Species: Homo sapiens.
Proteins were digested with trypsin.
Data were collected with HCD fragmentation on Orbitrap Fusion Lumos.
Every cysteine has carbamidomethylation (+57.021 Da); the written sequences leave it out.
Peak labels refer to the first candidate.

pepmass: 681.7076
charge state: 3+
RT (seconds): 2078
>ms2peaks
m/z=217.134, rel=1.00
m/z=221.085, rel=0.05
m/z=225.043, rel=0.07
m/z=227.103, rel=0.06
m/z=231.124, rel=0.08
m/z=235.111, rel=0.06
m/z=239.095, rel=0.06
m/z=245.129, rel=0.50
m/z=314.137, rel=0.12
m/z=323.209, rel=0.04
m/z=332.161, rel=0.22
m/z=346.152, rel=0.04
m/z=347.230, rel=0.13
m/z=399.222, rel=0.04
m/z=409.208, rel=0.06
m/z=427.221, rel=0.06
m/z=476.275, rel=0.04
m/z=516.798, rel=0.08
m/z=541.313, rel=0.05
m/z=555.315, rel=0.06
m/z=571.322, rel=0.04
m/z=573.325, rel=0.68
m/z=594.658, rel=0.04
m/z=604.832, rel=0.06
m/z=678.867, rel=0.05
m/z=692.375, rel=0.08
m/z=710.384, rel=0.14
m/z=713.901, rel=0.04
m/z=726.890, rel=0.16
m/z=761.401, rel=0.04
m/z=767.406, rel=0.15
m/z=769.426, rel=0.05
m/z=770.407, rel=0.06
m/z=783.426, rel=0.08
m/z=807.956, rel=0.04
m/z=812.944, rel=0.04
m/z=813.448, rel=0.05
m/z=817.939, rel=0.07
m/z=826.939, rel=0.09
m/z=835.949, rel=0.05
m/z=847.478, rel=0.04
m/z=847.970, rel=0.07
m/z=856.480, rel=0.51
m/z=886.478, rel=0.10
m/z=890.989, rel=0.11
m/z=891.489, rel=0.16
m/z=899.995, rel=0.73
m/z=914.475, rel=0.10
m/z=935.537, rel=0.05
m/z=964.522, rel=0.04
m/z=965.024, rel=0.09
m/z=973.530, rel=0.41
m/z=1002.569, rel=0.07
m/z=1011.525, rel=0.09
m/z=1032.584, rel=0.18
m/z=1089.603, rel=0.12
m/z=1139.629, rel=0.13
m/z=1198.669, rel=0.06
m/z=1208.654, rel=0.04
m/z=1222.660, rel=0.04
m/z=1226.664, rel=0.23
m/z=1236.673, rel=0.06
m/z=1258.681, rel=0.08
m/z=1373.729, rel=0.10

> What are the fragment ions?
a2 = 217.134; y16^2 = 899.995; y5 = 573.325; y15^2 = 856.480; b2 = 245.129; y17^2 = 973.530; b3 = 332.161; y9 = 1032.584; y16-NH3^2 = 891.489; b13-H2O^2 = 726.890; y6 = 710.384; y3 = 347.230; int(PES) = 314.137; y16-H2O^2 = 890.989; y17-NH3^2 = 965.024; b9 = 1011.525; y6-H2O = 692.375; y11 = 1258.681; y9^2 = 516.798; y15-NH3^2 = 847.970; int(PESI) = 427.221; int(PE) = 227.103; int(FS) = 235.111; y5-H2O = 555.315; y8 = 935.537; int(PPK) = 323.209; y4 = 476.275; y14^2 = 807.956; y15^3 = 571.322; y17-H2O^2 = 964.522; y15-H2O^2 = 847.478

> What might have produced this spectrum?
- PFSPSLRPEPPKHPESIK - firm